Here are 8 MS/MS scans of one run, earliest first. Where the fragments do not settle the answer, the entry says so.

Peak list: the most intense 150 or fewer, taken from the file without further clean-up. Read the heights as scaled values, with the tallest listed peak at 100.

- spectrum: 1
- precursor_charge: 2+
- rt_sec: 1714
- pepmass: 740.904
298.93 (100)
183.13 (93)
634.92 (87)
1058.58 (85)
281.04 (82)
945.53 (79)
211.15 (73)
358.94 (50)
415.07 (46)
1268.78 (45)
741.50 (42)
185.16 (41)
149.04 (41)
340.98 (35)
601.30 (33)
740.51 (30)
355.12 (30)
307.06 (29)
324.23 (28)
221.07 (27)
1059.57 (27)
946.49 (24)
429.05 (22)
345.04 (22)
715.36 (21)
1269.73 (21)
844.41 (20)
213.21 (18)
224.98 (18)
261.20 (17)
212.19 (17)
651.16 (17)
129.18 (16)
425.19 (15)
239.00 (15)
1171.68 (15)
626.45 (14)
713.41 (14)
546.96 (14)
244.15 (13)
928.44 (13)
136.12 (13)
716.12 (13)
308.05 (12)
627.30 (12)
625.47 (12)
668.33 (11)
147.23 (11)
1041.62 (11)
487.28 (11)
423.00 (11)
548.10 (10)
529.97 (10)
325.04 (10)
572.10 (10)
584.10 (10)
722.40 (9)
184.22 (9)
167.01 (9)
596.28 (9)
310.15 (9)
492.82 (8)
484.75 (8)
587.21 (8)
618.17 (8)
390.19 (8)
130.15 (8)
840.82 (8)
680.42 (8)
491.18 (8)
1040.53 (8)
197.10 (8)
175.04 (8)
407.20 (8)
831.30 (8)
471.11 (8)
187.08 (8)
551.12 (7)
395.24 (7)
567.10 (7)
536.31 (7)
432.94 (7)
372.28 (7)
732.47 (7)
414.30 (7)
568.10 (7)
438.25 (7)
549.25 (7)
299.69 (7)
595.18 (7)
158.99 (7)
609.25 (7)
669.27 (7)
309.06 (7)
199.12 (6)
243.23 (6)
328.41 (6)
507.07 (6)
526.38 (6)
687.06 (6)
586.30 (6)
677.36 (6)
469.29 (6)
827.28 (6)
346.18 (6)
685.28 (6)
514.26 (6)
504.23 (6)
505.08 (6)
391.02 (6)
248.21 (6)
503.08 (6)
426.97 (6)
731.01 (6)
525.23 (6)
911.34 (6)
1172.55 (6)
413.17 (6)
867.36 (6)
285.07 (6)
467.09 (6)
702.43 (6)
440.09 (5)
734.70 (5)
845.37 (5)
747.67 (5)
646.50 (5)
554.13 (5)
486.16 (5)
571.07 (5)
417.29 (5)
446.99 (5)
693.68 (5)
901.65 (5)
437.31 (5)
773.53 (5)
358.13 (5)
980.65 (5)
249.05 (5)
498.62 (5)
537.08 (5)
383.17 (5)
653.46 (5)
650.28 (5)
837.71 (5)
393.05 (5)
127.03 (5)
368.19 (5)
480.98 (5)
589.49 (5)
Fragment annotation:
634.92	y11++
1058.58	y9
945.53	y8
1268.78	y11
185.16	a2
601.30	y5
1059.57	y9 isotope
946.49	y8 isotope
715.36	y6
1269.73	y11 isotope
844.41	y7
213.21	b2
261.20	y2
129.18	y1-H2O
1171.68	y10
244.15	y2-NH3
928.44	y8-NH3
147.23	y1
487.28	y4-NH3
423.00	y7++
529.97	y9++
310.15	b3
390.19	y3
1040.53	y9-H2O
372.28	y3-H2O
243.23	y2-H2O
504.23	y4
1172.55	y10 isotope
845.37	y7 isotope
Rank 1: VIPIITENPNENK
How sure: 99%
Modifications: none; Chemical formula: C65H109N17O22; Backbone bonds with an ion: 11 of 12; Species: Ruminiclostridium cellulolyticum

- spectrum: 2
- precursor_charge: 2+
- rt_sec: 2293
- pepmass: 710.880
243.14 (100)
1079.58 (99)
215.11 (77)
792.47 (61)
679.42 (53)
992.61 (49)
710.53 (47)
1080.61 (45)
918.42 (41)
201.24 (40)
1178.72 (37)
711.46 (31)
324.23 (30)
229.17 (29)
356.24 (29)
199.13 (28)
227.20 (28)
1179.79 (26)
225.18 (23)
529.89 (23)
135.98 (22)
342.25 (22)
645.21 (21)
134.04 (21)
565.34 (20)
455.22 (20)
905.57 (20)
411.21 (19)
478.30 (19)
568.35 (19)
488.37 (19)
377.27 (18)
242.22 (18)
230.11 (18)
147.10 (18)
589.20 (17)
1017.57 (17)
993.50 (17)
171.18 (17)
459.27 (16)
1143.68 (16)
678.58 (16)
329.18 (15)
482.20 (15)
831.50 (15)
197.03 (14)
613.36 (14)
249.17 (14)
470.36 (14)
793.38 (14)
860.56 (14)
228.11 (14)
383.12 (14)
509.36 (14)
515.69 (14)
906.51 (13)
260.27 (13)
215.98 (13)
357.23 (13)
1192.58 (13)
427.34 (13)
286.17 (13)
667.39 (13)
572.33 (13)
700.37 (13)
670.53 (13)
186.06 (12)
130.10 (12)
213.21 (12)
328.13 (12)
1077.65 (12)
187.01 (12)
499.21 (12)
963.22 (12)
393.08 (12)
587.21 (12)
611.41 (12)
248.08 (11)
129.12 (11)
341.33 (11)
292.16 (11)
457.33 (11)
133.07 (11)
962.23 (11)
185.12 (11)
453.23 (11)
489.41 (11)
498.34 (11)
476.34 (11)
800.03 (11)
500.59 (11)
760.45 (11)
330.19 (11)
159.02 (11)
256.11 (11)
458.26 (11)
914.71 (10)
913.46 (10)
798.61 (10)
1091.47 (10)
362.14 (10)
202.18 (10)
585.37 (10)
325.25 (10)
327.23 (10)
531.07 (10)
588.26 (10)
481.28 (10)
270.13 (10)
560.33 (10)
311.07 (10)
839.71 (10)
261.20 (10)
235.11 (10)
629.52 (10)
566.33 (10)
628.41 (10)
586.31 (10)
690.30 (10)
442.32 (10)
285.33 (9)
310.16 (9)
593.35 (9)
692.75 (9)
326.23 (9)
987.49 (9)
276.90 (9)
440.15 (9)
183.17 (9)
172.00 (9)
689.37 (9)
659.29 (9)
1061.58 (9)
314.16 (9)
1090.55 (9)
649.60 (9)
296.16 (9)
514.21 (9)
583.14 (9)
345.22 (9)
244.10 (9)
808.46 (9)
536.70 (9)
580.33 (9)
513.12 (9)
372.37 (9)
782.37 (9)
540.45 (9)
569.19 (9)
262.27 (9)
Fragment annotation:
243.14	b2
1079.58	y10
215.11	a2
792.47	y7
679.42	y6
992.61	y9
1080.61	y10 isotope
1178.72	y11
324.23	b3-H2O
1179.79	y11 isotope
225.18	b2-H2O
342.25	b3
565.34	y5
905.57	y8
478.30	y4
377.27	y3
147.10	y1
993.50	y9 isotope
793.38	y7 isotope
906.51	y8 isotope
130.10	y1-NH3
611.41	b6-H2O
129.12	y1-H2O
498.34	b5-H2O
566.33	y5 isotope
314.16	a3
Rank 1: ELVSSLLNSTETK
How sure: 99%
Modifications: none; Chemical formula: C60H105N15O24; Backbone bonds with an ion: 10 of 12; Species: Ruminiclostridium cellulolyticum

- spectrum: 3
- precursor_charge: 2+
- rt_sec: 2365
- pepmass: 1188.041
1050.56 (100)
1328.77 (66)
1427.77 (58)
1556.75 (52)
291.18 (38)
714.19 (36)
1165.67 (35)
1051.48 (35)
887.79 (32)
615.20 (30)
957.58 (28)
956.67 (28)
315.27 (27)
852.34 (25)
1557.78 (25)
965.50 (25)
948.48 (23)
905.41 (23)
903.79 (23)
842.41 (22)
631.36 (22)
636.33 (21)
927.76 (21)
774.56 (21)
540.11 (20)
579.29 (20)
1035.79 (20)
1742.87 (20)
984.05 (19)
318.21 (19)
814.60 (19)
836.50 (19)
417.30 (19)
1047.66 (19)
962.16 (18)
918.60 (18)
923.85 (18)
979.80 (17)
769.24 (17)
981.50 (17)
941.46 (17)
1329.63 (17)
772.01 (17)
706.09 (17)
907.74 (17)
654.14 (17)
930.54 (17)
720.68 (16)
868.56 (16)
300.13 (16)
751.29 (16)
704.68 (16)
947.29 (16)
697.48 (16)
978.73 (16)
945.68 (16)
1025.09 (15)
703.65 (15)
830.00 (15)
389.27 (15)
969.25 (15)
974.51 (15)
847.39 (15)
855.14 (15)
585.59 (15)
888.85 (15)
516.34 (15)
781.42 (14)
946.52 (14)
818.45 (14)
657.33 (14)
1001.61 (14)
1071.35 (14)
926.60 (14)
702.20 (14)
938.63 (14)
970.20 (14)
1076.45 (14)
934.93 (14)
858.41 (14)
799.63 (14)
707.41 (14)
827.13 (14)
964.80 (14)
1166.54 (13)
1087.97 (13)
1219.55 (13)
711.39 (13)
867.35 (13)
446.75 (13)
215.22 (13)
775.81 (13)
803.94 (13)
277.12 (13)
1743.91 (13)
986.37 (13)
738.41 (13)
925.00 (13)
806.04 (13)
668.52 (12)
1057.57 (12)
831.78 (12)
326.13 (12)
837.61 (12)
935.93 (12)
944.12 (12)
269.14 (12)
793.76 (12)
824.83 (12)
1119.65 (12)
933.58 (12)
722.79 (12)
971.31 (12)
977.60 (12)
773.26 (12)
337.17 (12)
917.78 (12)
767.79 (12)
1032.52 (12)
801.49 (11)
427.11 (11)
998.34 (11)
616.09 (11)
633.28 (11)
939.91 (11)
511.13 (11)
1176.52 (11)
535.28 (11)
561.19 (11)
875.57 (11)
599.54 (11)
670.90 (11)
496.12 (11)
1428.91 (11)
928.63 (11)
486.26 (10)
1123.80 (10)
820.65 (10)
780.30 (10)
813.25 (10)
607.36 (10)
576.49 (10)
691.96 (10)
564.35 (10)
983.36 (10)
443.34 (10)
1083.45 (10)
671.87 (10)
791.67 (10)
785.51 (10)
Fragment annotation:
1050.56	y9
1328.77	y11
1427.77	y12
1556.75	y13
714.19	y12++
1165.67	y10
1051.48	y9 isotope
852.34	y7
1557.78	y13 isotope
948.48	b9
636.33	y5
1742.87	y15
318.21	b3
417.30	b4
1047.66	b10
1329.63	y11 isotope
930.54	b9-H2O
300.13	b3-H2O
751.29	y6
389.27	a4
1166.54	y10 isotope
1743.91	y15 isotope
801.49	b8-H2O
633.28	b6
535.28	y4
1428.91	y12 isotope
486.26	b5-H2O
Rank 1: STEVSESVEVYDPTTDTWTTK
How sure: 99%
Modifications: none; Chemical formula: C102H155N23O42; Backbone bonds with an ion: 12 of 20; Species: Ruminiclostridium cellulolyticum

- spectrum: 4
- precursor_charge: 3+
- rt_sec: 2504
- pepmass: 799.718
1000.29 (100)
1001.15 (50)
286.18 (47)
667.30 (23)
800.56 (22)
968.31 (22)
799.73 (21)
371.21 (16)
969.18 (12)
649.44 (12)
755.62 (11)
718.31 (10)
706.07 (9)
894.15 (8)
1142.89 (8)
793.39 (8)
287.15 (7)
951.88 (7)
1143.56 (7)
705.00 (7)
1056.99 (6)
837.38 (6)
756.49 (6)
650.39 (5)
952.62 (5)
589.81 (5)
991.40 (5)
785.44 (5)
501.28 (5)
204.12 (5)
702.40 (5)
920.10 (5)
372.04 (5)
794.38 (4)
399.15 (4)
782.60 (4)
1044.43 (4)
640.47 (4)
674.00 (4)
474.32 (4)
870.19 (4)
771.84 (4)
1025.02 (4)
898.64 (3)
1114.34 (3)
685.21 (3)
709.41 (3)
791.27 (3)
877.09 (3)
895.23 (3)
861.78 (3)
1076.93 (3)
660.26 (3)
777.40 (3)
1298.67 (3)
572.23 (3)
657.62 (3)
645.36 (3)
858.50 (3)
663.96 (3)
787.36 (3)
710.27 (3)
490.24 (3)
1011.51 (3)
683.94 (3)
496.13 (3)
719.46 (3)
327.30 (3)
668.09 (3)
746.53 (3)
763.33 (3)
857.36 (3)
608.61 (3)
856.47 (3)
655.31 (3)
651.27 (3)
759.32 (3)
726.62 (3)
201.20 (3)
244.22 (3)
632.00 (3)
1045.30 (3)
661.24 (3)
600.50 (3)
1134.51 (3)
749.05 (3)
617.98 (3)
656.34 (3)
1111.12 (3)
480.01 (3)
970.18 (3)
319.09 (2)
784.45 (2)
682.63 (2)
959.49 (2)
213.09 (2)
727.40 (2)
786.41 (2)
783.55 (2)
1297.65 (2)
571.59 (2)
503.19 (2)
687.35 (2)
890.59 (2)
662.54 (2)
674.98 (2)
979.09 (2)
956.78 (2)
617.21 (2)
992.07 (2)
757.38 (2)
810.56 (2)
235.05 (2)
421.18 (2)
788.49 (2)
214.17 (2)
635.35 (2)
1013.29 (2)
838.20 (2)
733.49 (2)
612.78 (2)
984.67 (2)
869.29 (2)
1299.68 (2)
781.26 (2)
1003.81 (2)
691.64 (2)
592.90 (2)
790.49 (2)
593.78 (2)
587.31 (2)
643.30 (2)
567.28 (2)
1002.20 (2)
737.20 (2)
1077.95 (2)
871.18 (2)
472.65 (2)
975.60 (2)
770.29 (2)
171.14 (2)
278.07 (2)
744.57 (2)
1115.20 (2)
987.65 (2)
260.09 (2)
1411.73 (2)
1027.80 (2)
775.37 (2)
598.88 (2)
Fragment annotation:
1000.29	y18++
286.18	b3
667.30	y18+++
371.21	a4
649.44	y12++
755.62	y14++
706.07	y13++
204.12	y2
399.15	b4
709.41	y7
319.09	y3
1297.65	y12
171.14	b2
Rank 1: LGDLPDNYVLPYRGDAAM(ox)TDGK
How sure: 98%
Modifications: oxidation on M18; Chemical formula: C104H161N27O36S; Backbone bonds with an ion: 9 of 21; Species: Ruminiclostridium cellulolyticum

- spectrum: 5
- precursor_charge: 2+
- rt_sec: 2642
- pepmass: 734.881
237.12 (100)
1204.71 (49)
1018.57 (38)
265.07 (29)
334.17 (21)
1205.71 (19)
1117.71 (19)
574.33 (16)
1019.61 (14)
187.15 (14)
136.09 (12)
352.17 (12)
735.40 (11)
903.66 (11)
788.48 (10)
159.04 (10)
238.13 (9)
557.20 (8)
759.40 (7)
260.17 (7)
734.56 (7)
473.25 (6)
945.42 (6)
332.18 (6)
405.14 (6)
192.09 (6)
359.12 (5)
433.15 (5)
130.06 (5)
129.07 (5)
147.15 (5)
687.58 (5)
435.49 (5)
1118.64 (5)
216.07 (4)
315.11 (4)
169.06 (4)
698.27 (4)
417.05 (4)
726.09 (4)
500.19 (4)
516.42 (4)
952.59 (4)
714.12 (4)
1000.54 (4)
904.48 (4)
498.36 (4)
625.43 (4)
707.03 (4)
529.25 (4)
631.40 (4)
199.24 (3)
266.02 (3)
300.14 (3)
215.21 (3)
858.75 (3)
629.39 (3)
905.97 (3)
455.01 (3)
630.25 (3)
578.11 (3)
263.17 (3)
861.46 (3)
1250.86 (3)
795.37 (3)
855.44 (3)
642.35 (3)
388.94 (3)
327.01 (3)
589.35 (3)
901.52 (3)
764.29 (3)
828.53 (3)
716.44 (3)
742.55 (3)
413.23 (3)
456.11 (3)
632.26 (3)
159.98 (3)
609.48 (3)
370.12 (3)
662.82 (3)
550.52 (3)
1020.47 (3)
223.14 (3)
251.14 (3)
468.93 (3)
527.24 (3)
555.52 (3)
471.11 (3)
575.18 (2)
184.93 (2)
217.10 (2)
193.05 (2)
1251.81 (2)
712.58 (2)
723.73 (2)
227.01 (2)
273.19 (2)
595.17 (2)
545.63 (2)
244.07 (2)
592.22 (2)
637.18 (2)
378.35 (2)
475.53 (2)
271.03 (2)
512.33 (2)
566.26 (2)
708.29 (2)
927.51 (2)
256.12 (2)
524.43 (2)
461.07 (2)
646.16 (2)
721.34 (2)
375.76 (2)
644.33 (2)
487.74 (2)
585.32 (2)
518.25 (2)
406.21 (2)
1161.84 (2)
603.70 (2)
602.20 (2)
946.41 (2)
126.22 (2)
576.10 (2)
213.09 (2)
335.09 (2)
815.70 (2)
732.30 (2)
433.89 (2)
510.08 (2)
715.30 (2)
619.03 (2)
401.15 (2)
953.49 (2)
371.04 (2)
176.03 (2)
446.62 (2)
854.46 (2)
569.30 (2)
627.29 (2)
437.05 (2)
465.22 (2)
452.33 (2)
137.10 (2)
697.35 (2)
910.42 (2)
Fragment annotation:
237.12	a2
1204.71	y11
1018.57	y9
265.07	b2
334.17	b3-H2O
1205.71	y11 isotope
1117.71	y10
574.33	y5
1019.61	y9 isotope
136.09	imm. Y
352.17	b3
903.66	y8
788.48	y7
260.17	y2
473.25	y4
130.06	y1-NH3
129.07	y1-H2O
147.15	y1
1118.64	y10 isotope
1000.54	y9-H2O
904.48	y8 isotope
764.29	b7-H2O
575.18	y5 isotope
566.26	b5
Rank 1: TYSVDDTITNVLK
How sure: 99%
Modifications: none; Chemical formula: C64H105N15O24; Backbone bonds with an ion: 9 of 12; Species: Ruminiclostridium cellulolyticum

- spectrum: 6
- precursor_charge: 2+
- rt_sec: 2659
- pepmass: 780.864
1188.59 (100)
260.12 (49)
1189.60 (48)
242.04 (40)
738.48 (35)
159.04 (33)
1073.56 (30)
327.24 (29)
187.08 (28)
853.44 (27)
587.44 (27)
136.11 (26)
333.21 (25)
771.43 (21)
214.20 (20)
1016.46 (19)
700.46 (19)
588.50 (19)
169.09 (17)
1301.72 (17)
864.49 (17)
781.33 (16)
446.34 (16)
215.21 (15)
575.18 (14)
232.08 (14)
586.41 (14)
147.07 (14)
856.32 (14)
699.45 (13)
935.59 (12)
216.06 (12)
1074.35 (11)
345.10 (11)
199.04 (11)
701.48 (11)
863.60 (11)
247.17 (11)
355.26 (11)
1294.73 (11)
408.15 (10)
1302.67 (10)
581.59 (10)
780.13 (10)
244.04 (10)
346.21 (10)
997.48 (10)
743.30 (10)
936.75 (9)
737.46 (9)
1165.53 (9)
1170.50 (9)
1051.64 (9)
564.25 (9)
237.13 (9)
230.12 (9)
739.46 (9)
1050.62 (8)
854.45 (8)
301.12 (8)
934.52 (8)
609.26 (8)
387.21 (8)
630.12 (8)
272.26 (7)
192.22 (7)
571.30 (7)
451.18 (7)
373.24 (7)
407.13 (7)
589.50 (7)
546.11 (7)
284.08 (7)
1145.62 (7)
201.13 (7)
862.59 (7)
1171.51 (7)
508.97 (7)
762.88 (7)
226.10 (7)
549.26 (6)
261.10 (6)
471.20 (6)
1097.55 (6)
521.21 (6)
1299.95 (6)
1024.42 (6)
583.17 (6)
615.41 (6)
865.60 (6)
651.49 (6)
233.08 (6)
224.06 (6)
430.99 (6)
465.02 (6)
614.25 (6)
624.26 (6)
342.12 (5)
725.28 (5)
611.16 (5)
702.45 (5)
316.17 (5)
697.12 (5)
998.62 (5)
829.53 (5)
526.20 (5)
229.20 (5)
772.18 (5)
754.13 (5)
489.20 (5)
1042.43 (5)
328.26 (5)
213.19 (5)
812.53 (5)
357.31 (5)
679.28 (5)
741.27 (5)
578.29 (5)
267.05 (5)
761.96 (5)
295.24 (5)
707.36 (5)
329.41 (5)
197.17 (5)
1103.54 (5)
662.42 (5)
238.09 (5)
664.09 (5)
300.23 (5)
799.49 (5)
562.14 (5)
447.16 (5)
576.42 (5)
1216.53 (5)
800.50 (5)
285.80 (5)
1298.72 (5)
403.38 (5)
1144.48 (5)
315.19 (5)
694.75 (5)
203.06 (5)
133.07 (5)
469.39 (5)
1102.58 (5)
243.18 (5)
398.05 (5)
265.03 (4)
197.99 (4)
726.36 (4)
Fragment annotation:
1188.59	y9
260.12	b3
1189.60	y9 isotope
242.04	b3-H2O
738.48	y5
1073.56	y8
853.44	y6
136.11	imm. Y
333.21	y2
1016.46	y7
1301.72	y10
446.34	y3
232.08	a3
147.07	y1
355.26	b4-H2O
1302.67	y10 isotope
1170.50	y9-H2O
739.46	y5 isotope
854.45	y6 isotope
373.24	b4
1097.55	b10-H2O
316.17	y2-NH3
447.16	y3 isotope
315.19	y2-H2O
Rank 1: TGTIDGYDYELWK
How sure: 99%
Modifications: none; Chemical formula: C72H101N15O24; Backbone bonds with an ion: 9 of 12; Species: Ruminiclostridium cellulolyticum

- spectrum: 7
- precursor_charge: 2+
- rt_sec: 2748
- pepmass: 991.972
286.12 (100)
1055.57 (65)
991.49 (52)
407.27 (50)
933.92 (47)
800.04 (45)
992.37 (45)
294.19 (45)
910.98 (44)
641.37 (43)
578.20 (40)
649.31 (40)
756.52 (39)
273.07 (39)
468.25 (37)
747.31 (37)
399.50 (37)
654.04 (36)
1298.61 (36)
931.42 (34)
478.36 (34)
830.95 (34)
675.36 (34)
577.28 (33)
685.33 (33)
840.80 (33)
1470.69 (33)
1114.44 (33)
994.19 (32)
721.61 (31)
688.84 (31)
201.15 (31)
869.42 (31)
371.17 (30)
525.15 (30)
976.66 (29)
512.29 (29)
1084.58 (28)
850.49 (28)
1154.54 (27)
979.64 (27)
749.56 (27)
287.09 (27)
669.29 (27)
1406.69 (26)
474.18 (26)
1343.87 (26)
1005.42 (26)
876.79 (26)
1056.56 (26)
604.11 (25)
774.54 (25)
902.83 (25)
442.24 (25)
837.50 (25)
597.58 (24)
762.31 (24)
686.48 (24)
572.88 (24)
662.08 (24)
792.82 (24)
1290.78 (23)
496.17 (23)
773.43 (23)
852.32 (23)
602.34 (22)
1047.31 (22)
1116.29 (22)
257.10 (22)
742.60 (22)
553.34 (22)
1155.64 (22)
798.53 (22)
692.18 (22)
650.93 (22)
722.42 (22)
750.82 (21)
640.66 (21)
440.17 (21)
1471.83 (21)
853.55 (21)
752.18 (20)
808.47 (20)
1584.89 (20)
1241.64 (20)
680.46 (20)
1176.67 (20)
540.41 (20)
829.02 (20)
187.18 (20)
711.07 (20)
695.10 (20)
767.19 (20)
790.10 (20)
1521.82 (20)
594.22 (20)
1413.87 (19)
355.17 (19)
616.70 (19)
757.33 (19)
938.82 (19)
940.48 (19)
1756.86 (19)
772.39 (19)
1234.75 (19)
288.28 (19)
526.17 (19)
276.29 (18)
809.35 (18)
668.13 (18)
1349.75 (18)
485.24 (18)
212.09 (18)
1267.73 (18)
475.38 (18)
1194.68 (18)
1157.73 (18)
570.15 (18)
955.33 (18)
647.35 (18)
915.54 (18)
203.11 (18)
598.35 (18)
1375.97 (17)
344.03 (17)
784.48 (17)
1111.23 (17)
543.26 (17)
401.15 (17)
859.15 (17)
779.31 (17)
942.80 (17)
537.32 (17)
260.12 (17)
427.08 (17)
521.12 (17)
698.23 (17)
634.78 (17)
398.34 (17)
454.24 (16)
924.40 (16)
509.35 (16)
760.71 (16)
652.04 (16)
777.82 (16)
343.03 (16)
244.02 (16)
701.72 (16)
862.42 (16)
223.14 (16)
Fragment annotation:
286.12	b3
1055.57	y9
407.27	y3
294.19	y2
641.37	y5
756.52	y6
1298.61	y12
478.36	y4
685.33	b7
1470.69	y14
1114.44	b12
869.42	y7
1154.54	y10
1056.56	y9 isotope
553.34	b6-NH3
1155.64	y10 isotope
1471.83	y14 isotope
1584.89	y15
1241.64	y11
757.33	y6 isotope
940.48	y8
485.24	a5
Rank 1: LGDLNGDGSVDALDYAIM(ox)K
How sure: 99%
Modifications: oxidation on M18; Chemical formula: C84H135N21O32S; Backbone bonds with an ion: 14 of 18; Species: Ruminiclostridium cellulolyticum

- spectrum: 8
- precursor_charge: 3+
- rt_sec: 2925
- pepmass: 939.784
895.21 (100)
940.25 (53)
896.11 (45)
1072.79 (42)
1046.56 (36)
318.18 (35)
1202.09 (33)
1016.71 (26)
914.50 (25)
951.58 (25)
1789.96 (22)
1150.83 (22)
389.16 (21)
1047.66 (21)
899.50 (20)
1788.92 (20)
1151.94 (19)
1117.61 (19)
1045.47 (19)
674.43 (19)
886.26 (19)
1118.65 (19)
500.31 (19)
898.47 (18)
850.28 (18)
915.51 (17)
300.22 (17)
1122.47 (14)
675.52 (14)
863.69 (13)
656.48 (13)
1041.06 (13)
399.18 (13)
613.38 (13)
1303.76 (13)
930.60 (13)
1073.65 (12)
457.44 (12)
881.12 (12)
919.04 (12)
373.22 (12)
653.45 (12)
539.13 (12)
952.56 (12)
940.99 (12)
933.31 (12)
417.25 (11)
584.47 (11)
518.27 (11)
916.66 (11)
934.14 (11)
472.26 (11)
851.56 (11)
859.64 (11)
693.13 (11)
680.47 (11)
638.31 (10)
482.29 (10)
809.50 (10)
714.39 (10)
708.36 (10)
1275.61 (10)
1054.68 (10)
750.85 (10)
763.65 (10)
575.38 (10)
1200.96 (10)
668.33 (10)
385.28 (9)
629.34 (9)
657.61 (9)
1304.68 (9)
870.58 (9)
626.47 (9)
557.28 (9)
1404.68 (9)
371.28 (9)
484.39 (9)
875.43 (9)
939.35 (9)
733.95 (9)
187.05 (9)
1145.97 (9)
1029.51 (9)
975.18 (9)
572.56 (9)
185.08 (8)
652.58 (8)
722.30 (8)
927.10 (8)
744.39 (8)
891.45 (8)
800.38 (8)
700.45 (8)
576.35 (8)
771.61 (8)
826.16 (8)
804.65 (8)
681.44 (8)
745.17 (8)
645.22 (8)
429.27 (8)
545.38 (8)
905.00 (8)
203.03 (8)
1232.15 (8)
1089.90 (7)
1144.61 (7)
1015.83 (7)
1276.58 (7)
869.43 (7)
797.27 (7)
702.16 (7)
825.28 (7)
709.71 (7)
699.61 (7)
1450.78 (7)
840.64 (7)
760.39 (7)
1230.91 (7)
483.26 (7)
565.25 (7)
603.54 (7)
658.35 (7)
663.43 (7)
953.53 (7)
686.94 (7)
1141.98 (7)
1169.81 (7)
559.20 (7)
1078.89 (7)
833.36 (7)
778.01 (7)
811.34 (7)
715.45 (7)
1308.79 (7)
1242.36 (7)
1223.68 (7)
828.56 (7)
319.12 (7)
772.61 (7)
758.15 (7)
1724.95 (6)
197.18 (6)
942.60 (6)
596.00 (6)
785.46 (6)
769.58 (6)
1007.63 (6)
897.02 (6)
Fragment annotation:
895.21	y16++
1072.79	y19++
318.18	b3
914.50	y8
951.58	y17++
1789.96	y16 isotope
1150.83	y21++
1788.92	y16
1045.47	y9
674.43	b7
500.31	b5-H2O
898.47	b9-H2O
915.51	y8 isotope
300.22	b3-H2O
417.25	b4
518.27	b5
638.31	y11++
1275.61	y11
575.38	b6
557.28	b6-H2O
1404.68	y12
1029.51	b10 or b20++
800.38	y7-NH3
203.03	b2
1144.61	y10
1276.58	y11 isotope
760.39	y6
Rank 1: TTDVTGVIEIPEGTEMVMPGDHITM(ox)K
How sure: 50%
Next best: TTDVTGVIEIPEGTEMVM(ox)PGDHITMK 45%
Species: Ruminiclostridium cellulolyticum

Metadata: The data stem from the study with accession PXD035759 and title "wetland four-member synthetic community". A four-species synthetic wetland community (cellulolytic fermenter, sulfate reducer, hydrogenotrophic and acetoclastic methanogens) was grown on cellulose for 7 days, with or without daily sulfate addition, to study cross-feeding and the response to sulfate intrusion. Recorded for this sample: organism: Ruminiclostridium cellulolyticum + Desulfovibrio vulgaris + Methanospirillum hungatei + Methanosaeta concilii; strain: H10 + Hildenborough + JF-1 + GP6; material: cells (quad-culture cell pellet); medium: modified VM medium with 10 g/L cellulose. The digesting enzyme was trypsin. Which instrument and fragmentation? LTQ Orbitrap Elite and HCD. Low-resolution MS/MS; allow 0.5 m/z on fragment masses.